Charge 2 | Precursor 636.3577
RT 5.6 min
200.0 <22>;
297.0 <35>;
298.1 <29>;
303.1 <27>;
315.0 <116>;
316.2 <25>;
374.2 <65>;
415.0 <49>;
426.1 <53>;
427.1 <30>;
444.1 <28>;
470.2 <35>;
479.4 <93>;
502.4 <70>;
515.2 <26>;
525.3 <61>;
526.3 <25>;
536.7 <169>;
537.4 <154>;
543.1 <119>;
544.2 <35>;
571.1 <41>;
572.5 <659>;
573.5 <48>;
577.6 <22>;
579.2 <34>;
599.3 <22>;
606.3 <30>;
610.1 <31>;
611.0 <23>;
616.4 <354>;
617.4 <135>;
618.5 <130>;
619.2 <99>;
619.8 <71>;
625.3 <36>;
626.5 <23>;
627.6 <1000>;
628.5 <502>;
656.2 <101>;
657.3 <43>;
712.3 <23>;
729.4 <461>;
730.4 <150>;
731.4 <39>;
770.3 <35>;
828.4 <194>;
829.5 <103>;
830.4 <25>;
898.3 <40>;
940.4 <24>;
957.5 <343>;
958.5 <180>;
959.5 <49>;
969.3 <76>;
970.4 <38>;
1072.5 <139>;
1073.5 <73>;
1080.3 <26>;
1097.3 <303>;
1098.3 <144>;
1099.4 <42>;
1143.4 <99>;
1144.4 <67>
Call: KADEVINQAKR
Confidence: confident
PTMs: none
Formula: C53H94N18O18
Monoisotopic mass: 1270.6993 Da
Error: +1.2 ppm
Intensity explained: 79%
Cleavages seen: 10 of 10
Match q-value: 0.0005
Precursor neutral mass: 1270.701 Da
Residues the ladder does not order: none
Peak labels:
627.6	parent-H2O(2+)
572.5	y10(2+)
729.4	y6
616.4	y5
957.5	y8
1097.3	b10
828.4	y7
958.5	y8 isotope
536.7	y9(2+)
730.4	y6 isotope
1098.3	b10 isotope
1072.5	y9
617.4	y5 isotope
543.1	b5
315.0	b3
829.5	y7 isotope
656.2	b6
1143.4	y10
479.4	y8(2+)
969.3	b9
1073.5	y9 isotope
502.4	y4
1144.4	y10 isotope
374.2	y3
525.3	b5-H2O
426.1	b4-H2O
657.3	b6 isotope
898.3	b8
970.4	b9 isotope
770.3	b7
544.2	b5 isotope
297.0	b3-H2O
444.1	b4
303.1	y2
1080.3	b10-NH3
515.2	a5
526.3	b5-H2O isotope
940.4	y8-NH3
712.3	y6-NH3
200.0	b2
599.3	y5-NH3

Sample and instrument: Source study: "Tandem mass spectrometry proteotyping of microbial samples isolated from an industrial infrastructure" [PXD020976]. Protease: trypsin. The instrument was LTQ Orbitrap. Fragments were measured at unit resolution, so match them within 0.5 m/z.